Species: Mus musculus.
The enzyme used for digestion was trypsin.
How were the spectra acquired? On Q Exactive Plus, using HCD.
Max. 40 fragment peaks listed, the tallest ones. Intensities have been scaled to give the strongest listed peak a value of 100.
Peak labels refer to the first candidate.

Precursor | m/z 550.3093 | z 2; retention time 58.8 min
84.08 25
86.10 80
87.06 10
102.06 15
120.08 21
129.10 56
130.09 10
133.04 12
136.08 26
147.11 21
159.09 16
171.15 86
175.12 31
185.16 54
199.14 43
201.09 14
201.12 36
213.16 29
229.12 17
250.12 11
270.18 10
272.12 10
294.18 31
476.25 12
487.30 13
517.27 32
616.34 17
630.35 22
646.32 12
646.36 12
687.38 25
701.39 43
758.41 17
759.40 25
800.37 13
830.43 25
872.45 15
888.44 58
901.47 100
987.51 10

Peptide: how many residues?
Residue count: 10.

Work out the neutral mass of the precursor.
First m/z − 1.00728, then × 2: 1098.604 Da.

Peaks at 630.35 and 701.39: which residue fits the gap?
Gap of 71.04 observed, consistent with residue mass 71.04 for alanine (A).

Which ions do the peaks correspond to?
  86.10 immonium L/I
  87.06 immonium N
  102.06 immonium E
  171.15 a2+
  175.12 y1+
  199.14 b2+
  201.09 int(AE)
  270.18 b3+
  272.12 int(AEA)
  517.27 y4+
  630.35 y5+
  701.39 y6+
  830.43 y7+
  901.47 y8+

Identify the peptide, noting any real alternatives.
VVAEALENVR (confident)

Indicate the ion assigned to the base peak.
The ion y8+ accounts for m/z 901.47: the last 8 residues (AEALENVR), charge 1+.